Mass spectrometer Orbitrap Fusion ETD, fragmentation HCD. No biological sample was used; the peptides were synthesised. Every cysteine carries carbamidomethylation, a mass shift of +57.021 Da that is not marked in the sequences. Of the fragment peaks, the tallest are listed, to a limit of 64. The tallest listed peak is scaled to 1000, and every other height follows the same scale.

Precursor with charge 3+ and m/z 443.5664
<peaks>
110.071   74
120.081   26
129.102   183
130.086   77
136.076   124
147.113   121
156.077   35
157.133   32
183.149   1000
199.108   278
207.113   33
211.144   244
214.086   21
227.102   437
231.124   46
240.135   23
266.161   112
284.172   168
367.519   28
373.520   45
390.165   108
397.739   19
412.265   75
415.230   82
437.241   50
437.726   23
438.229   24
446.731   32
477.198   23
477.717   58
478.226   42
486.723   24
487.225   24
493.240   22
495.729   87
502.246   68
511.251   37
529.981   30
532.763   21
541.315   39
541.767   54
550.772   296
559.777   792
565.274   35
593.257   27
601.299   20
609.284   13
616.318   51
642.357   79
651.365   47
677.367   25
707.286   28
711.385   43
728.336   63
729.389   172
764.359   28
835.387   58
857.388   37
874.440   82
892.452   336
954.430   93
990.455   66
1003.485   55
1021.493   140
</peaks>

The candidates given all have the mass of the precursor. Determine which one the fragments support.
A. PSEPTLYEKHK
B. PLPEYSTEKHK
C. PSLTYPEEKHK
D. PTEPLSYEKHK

Selected: B, PLPEYSTEKHK.

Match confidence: 0.99
Peak identities:
m/z 110.071: immonium H
m/z 129.102: y1-H2O+
m/z 130.086: y1-NH3+
m/z 136.076: immonium Y
m/z 147.113: y1+
m/z 183.149: a2+
m/z 199.108: int. PE-CO
m/z 211.144: b2+
m/z 227.102: int. PE
m/z 266.161: y2-H2O+
m/z 284.172: y2+
m/z 373.520: y9+++
m/z 390.165: int. PEY
m/z 412.265: y3+
m/z 437.241: b4+
m/z 437.726: y7-H2O++
m/z 438.229: y7-H2O++ M+1
m/z 446.731: y7++
m/z 477.198: int. PEYS
m/z 502.246: y8-H2O++
m/z 511.251: y8++
m/z 541.315: y4+
m/z 550.772: y9-H2O++
m/z 559.777: y9++
m/z 616.318: y10++
m/z 642.357: y5+
m/z 707.286: int. PEYSTE
m/z 711.385: y6-H2O+
m/z 729.389: y6+
m/z 874.440: y7-H2O+
m/z 892.452: y7+
m/z 1003.485: y8-H2O+
m/z 1021.493: y8+